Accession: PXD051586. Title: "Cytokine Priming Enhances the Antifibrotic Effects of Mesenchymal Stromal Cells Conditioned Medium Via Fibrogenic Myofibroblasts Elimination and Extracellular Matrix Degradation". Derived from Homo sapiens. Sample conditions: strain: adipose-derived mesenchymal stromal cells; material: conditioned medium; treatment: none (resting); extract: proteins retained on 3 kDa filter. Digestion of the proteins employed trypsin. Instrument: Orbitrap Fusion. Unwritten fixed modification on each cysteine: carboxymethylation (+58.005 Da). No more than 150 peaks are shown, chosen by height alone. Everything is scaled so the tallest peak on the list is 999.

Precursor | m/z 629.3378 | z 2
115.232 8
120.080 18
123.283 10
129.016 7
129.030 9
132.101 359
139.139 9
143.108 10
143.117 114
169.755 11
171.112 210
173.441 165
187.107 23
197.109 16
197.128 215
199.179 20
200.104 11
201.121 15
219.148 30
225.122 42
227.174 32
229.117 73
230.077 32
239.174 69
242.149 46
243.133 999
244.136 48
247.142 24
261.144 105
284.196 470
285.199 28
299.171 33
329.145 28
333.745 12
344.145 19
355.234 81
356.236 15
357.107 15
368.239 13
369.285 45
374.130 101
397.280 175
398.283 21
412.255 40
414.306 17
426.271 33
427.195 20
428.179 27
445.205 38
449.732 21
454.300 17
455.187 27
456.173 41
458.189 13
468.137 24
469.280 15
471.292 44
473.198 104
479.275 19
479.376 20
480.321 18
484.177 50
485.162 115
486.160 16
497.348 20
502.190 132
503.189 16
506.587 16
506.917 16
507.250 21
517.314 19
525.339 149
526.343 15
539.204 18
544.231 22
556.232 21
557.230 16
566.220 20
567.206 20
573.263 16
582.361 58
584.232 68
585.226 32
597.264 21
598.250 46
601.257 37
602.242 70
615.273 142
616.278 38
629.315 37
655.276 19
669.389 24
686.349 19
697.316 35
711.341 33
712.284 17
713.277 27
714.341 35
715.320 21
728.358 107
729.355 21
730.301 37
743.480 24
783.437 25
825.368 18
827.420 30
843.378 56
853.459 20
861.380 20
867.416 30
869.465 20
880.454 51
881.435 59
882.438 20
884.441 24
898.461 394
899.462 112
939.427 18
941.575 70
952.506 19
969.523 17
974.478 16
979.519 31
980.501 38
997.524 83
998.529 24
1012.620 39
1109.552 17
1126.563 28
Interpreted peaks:
- 132.10: y1
- 261.14: y2
- 861.38: y8
- 974.48: y9
- 171.11: b2
- 284.20: b3
- 397.28: b4
- 525.34: b5
- 582.36: b6
- 669.39: b7
- 783.44: b8
- 898.46: b9
- 997.52: b10
- 1126.56: b11
- 243.13: y2-H2O
- 715.32: y7-H2O
- 843.38: y8-H2O
- 880.45: b9-H2O
- 881.44: b9-NH3
- 979.52: b10-H2O
- 980.50: b10-NH3
- 1109.55: b11-NH3
- 143.12: a2
- 369.29: a4
- 199.18: internal IL-CO
- 201.12: internal VE-CO
- 227.17: internal IL
- 229.12: internal VE
- 230.08: internal ND
- 242.15: internal LQ
- 299.17: internal LQG
- 329.15: internal NDV
- 344.15: internal DVE
- 355.23: internal ILQ
- 374.13: internal GSND
- 412.26: internal ILQG
- 454.30: internal VILQ
- 458.19: internal NDVE
- 244.14: y2-H2O isotope
- 285.20: b3 isotope
- 356.24: internal ILQ isotope
- 398.28: b4 isotope
- 526.34: b5 isotope
- 882.44: b9-NH3 isotope
- 899.46: b9 isotope
- 998.53: b10 isotope
Match: AVILQGSNDVEL
Estimated confidence: 99%
Alternatives: none
PTMs: none | Precursor mass error: -0.1 ppm | Bonds covered: 10 of 11 | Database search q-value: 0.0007 | Taxon: Homo sapiens | Measured neutral mass: 1256.661 Da